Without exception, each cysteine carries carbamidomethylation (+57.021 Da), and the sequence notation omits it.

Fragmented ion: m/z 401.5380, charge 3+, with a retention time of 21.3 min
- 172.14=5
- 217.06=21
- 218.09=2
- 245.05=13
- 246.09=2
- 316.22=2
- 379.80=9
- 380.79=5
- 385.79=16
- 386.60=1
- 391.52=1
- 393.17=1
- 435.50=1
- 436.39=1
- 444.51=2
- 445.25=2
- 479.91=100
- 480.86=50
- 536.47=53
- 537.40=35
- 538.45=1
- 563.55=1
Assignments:
y10^2+	444.51
y11^2+ +A	479.91
b2 +ED	245.05
a2	217.06
Top hit: EDAAGAAAEAAKK, 0.55

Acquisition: The analysed material came from Homo sapiens. Protease: trypsin. Setup: LTQ Orbitrap Elite, CID. Expect fragment mass errors of up to 0.5 m/z.